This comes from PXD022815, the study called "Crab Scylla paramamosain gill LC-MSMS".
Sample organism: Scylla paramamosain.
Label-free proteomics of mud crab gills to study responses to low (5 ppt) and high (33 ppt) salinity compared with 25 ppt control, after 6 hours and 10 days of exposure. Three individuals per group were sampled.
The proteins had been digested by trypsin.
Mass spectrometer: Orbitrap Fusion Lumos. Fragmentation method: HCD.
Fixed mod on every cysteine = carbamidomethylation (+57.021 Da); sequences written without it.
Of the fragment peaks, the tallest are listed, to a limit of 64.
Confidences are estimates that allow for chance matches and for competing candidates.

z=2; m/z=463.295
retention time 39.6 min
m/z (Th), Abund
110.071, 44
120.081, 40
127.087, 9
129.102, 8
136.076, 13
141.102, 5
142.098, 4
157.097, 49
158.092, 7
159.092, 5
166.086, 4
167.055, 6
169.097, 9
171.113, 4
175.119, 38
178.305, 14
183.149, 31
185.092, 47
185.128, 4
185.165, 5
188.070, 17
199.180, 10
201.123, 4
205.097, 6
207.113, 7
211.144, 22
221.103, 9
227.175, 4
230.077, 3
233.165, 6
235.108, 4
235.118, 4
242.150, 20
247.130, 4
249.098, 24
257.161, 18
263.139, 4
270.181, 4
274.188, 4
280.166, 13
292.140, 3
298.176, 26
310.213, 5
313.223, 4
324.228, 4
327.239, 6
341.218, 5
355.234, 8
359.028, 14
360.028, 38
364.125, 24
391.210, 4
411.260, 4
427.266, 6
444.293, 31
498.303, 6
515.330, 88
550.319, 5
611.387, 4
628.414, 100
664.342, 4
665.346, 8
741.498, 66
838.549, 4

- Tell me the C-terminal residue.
  That is arginine (R).

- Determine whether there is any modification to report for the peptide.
  No.

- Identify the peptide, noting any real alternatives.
  * SPLLAGLVR | 99%

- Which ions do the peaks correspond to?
  157.097 a2, 158.092 y1-17, 171.113 internal-GL, 175.119 y1, 183.149 internal-PL-28, 185.092 b2, 185.128 internal-LA, 199.180 internal-LL-28, 211.144 internal-PL, 227.175 internal-LL, 242.150 internal-LAG, 257.161 y2-17, 270.181 a3, 274.188 y2, 280.166 b3-18, 298.176 b3, 324.228 internal-PLL, 341.218 internal-AGLV, 355.234 internal-LLAG, 411.260 b4, 427.266 y4-17, 444.293 y4, 498.303 y5-17, 515.330 y5, 611.387 y6-17, 628.414 y6, 741.498 y7, 838.549 y8